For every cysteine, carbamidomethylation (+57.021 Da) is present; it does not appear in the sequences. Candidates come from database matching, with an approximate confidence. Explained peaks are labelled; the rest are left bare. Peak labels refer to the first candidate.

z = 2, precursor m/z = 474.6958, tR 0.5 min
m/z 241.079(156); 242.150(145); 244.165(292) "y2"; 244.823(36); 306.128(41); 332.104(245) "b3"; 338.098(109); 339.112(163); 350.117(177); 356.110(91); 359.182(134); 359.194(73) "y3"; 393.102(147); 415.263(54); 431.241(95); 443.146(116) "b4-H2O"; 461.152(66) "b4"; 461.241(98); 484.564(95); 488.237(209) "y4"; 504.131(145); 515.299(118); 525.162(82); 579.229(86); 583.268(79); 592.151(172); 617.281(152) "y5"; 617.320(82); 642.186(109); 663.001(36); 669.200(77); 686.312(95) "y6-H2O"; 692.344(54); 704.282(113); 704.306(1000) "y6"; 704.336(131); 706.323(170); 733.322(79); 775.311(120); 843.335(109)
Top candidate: DESEEDPK (confidence 0.99)
Molecular formula: C37H57N9O20
Monoisotopic mass: 947.3720 Da
Precursor mass error: +5.3 ppm
Matched intensity: 40%
Bonds covered: 5 of 7
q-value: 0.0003
Taxon: Caulobacter vibrioides
Precursor neutral mass: 947.377 Da

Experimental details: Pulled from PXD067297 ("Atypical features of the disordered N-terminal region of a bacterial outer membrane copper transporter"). Organism of origin: Caulobacter vibrioides NA1000. Conditions of this sample: strain: NA1000; medium: PYE. Proteolysis: trypsin. Measurements were performed with timsTOF Pro as the instrument.